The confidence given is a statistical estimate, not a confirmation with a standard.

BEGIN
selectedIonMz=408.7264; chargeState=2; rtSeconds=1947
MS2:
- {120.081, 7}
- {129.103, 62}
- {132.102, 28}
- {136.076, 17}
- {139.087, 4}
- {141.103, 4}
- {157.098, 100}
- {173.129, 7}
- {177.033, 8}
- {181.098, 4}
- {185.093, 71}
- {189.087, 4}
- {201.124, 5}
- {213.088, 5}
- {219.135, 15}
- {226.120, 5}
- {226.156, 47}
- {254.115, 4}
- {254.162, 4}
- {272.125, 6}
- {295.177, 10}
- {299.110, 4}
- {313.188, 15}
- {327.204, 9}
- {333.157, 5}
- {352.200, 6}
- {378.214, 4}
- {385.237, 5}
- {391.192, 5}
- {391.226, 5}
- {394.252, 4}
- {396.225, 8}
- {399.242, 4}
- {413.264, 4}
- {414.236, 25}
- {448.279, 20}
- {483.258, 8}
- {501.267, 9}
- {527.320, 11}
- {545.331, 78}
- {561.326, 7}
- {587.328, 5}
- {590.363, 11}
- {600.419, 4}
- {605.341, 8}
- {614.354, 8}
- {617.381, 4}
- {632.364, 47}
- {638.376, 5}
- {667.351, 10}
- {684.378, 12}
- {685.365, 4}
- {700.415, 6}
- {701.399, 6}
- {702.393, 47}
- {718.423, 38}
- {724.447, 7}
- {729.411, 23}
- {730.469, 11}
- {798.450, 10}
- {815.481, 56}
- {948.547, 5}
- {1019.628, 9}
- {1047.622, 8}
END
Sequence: SPSPKTSL
ID confidence: 99%
Protein's organism: Homo sapiens
Neutral mass: 815.438 Da
Order not shown by the fragments: K5-T6
Fragment matches:
132.102  y1
219.135  y2
448.279  y4
545.331  y5
632.364  y6
729.411  y7
185.093  b2
272.125  b3
201.124  y2-H2O
527.320  y5-H2O
614.354  y6-H2O
254.115  b3-H2O
157.098  a2
189.087  int(TS)
226.156  int(PK)
295.177  int(SPK-H2O)
313.188  int(SPK)
327.204  int(PKT)
414.236  int(SPKT)

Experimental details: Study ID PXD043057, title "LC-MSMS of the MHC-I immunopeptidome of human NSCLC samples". The sample originates from Homo sapiens. Sample conditions: material: lung tumor tissue; clinical group: non-small cell lung carcinoma; extract: MHC class I immunoprecipitation (W6/32), eluted peptides. The peptides were not produced by a protease digestion step. Which instrument? orbitrap.